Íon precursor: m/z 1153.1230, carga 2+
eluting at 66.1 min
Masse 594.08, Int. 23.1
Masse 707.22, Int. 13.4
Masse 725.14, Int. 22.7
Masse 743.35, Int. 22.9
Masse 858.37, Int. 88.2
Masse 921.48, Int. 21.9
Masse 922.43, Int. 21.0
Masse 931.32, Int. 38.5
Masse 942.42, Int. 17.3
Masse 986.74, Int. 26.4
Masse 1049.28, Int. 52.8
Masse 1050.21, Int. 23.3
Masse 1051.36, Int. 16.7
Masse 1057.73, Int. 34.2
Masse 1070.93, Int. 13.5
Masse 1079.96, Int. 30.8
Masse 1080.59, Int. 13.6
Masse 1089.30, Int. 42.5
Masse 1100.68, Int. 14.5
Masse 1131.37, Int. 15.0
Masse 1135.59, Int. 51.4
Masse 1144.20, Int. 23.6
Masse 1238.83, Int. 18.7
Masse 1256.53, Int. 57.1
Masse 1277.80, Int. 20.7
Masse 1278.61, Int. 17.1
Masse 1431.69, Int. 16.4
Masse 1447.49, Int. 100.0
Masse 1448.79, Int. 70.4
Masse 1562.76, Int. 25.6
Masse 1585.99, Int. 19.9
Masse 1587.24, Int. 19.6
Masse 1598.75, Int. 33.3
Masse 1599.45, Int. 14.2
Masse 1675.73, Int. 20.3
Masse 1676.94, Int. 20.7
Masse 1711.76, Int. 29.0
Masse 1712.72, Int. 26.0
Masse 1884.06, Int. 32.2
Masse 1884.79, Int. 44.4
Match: SVEEGKIDGIIDKTIIGDFQK - very high
Mods: none | Molecular formula: C102H169N25O35 | Measured neutral mass: 2304.231 Da | Order not fixed by the main ion series: S1-E4, G5-K6, G9-I10, I11-D12, T14-I15, G17-D18, F19-Q20
Explained peaks:
ion	m/z
y13	1447.49
b8	858.37
b12	1256.53
y9	1049.28
y17++	931.32
b15	1598.75
b18	1884.06
b20++	1079.96
b16	1711.76
y18-H2O++	986.74
b16 iso1	1712.72
y14	1562.76
precursor-H2O++	1144.20
y9 iso1	1050.21
y5	594.08
b7	743.35
b7-H2O	725.14
y8	921.48
y11	1277.80
y15	1675.73
b18++	942.42
y11 iso1	1278.61
y20-H2O++	1100.68
y6	707.22

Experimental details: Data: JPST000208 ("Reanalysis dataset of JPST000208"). The sample was obtained from Homo sapiens. Sample conditions: material: cultured cells; health: colorectal cancer; mixed cell lines: SW480 (non-metastatic) and SW620 (metastatic). Digested with trypsin. Spectrometer: LTQ Orbitrap Velos. Fragments were measured at unit resolution, so match them within 0.5 m/z.